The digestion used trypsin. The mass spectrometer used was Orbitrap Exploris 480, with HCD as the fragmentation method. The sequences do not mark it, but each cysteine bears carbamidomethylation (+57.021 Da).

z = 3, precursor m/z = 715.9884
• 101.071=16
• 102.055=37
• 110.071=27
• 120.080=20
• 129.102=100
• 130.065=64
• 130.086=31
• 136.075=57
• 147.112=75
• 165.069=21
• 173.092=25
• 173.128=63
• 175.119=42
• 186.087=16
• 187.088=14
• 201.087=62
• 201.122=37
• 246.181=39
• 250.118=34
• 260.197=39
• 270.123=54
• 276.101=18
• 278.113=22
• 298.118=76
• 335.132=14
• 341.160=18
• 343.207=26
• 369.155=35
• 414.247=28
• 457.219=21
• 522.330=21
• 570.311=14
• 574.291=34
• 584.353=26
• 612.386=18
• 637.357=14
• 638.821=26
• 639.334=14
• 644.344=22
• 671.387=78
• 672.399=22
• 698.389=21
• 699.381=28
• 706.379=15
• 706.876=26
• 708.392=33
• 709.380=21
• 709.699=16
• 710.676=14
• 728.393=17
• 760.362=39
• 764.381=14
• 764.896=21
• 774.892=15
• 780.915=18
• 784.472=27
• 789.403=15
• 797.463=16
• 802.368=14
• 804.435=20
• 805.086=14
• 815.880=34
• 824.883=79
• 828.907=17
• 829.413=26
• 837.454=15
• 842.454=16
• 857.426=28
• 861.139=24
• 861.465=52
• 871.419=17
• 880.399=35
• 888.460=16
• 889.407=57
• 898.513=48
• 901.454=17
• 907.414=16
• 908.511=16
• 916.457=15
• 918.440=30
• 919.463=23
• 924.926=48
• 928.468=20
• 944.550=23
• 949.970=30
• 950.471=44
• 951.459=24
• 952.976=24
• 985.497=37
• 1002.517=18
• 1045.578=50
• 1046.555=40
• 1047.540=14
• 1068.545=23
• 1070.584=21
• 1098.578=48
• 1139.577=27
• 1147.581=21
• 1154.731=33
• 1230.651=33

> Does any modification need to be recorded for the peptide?
Yes, record cyclisation to pyroglutamate on the N-terminus.

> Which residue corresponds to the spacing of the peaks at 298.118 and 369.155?
The residue matching the gap of 71.037 is alanine (A), residue mass 71.037.

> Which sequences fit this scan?
(pyro)-QWAEENEHACSLADYVIK, 99%

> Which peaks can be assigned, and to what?
147.11  y1
260.20  y2
522.33  y4
637.36  y5
708.39  y6
908.51  y8
1068.55  y9
1139.58  y10
638.82  y11²⁺
760.36  y13²⁺
824.88  y14²⁺
889.41  y15²⁺
924.93  y16²⁺
298.12  b2
369.16  b3
129.10  y1-H2O
130.09  y1-NH3
815.88  y14-H2O²⁺
880.40  y15-H2O²⁺
270.12  a2
341.16  a3
101.07  Imm-Q
102.06  Imm-E
110.07  Imm-H
136.08  Imm-Y
Another precursor seems to contribute: RLETVEEAGIKEGDEIEVK (3+, m/z 715.37): y2 246.18, b6 728.39, y7 789.40, y8 918.44, b8 928.47, b9 985.50, b10 1098.58